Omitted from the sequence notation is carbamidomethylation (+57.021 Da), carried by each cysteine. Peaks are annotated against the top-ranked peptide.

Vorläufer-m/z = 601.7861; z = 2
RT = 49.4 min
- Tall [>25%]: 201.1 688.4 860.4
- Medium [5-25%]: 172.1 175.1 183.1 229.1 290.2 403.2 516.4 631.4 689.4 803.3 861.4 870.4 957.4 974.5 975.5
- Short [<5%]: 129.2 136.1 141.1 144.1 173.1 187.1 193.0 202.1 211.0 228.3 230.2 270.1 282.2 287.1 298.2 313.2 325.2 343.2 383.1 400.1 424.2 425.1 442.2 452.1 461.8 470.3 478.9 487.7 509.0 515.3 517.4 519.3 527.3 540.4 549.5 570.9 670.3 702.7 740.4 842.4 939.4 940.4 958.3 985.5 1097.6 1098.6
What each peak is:
y1: 175.1
a2: 201.1
b2: 229.1
y2: 290.2
b3-H2O: 325.2
b3: 343.2
b4: 400.1
y3: 403.2
b5: 515.3
y4: 516.4
y4 13C: 517.4
y5: 631.4
y6: 688.4
y6 13C: 689.4
y7: 803.3
y8: 860.4
y8 13C: 861.4
y9-NH3: 957.4
y9-NH3 13C: 958.3
y9: 974.5
y9 13C: 975.5
Peptide call: DLNGDGDLLDR [0.99]
Formula: C48H79N15O21
Calculated mass: 1201.5575 Da
Mass error: +0.1 ppm
Backbone bonds with an ion: 9 of 10
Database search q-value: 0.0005
Protein match: TonB-dependent receptor (NS258_10910, A0A147J7Z4)
Location: 403-413
Measured neutral mass: 1201.558 Da
Order not shown by the fragments: D1-L2

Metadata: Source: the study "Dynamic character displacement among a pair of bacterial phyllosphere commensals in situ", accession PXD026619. Species listed for the study: Rhizobium sp. Leaf68 and Sphingomonas sp. Leaf257. Cell pellets lysed in urea with sonication, reduced, alkylated, trypsin digested, C18 desalted; analysed by nanoUPLC on Orbitrap Fusion Tribrid, 3% ACN/0.1% FA resolubilization. Digest: trypsin. MS instrument: Orbitrap Fusion | fragmentation: HCD. Low-resolution MS/MS; allow 0.5 m/z on fragment masses.